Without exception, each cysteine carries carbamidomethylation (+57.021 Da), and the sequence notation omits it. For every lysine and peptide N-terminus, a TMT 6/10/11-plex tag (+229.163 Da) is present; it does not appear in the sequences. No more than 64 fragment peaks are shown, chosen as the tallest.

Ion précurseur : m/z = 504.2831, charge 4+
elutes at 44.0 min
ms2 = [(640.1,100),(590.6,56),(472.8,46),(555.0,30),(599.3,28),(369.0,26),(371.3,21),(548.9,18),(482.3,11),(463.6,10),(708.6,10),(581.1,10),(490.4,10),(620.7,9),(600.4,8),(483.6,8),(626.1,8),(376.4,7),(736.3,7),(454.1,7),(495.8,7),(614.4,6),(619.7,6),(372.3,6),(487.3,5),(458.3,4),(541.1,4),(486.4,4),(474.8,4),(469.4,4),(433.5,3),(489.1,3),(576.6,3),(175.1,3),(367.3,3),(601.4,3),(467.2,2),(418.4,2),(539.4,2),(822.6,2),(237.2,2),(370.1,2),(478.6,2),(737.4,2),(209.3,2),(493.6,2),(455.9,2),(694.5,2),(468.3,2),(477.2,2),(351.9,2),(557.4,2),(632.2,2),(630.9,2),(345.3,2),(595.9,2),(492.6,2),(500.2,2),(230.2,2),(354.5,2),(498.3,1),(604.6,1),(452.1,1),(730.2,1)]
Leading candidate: DKYNEAVHVEPVR (prob. 99%)
Modified residues: only the fixed ones; Molecular formula: C84[13C]8H146N22[15N]2O26; Calculated monoisotopic mass: 2013.1049 Da; Cleavages seen: 7 of 12; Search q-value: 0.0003; Source protein: Protein Wnt-7a (WNT7A, O00755); Position in protein: 230-242; Organism: Homo sapiens; Observed mass: 2013.103 Da; Order not shown by the fragments: D1-N4, V9-E10, P11-V12
Explained peaks: 640.1 b7++; 590.6 b6++; 472.8 b8+++; 555.0 b5++; 599.3 y5+; 369.0 y6++; 371.3 y3+; 548.9 b10+++; 482.3 y4-H2O+; 708.6 b8++; 490.4 b4++; 600.4 y5+ 13C; 736.3 y6+; 372.3 y3+ 13C; 175.1 y1+; 418.4 y7++; 822.6 b10++; 737.4 y6+ 13C

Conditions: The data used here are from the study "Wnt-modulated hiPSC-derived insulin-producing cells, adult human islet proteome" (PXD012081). The biological material was derived from Homo sapiens. Experimental condition: run type: fraction series; material: hiPSC-derived pancreatic endocrine cells and adult pancreatic islets (mixed in TMT pool); extract: basic pH reversed-phase peptide fraction. Proteolytic enzyme: trypsin. Fragmentation by CID; spectra measured on Orbitrap Fusion. Fragment m/z values are accurate only to about 0.5.